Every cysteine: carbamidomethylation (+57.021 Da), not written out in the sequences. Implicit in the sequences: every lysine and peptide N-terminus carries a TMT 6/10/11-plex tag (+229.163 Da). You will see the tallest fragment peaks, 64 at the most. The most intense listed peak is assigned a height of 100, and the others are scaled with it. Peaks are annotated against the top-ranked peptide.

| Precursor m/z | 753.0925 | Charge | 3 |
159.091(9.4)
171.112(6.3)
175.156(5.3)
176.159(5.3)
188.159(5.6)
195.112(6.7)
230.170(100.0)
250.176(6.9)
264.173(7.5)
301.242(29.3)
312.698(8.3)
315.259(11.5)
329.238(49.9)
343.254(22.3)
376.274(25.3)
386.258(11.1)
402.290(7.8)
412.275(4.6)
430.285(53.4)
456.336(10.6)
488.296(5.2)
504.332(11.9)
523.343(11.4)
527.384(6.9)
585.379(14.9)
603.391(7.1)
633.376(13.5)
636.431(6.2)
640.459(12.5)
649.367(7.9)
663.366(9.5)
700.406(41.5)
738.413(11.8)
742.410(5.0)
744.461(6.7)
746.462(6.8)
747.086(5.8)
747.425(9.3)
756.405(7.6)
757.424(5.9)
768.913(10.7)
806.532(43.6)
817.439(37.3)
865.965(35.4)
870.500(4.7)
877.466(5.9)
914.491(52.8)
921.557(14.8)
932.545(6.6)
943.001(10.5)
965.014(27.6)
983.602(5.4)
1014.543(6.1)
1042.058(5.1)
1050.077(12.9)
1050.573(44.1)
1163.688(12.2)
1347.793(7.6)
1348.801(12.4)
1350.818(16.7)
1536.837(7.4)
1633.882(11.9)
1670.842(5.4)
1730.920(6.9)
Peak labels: y1 +K at 376.27, y2 +Q at 504.33, y3 +E at 633.38, y4 +I at 746.46, y5 +W at 932.55, y11++ at 768.91, y12 +P at 1633.88, y12++ at 817.44, y13 +P at 1730.92, y13++ at 865.97, y14++ +P at 914.49, y15++ +T at 965.01, b1 +V at 329.24, b2 +T at 430.29, b2-H2O at 412.28, a1 at 301.24, a2 at 402.29, prec-H2O+++ at 747.09, int. GL at 171.11, int. PP at 195.11, immonium W at 159.09, tag ion at 230.17, prec-H2O+++ isotope at 747.43
Interpretation: VTPPPPVGLSEWIEQK with a sodium ion in place of a proton (+21.982 Da) (unlocalised)
Conf.: 0.90

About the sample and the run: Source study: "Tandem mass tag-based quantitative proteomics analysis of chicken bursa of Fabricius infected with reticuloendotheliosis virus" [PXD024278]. Sample origin: Gallus gallus. Sample conditions: strain: specific-pathogen-free chicken; material: bursa of Fabricius; fraction: 5. Digestion: trypsin. Run on Q Exactive Plus, fragmented with HCD.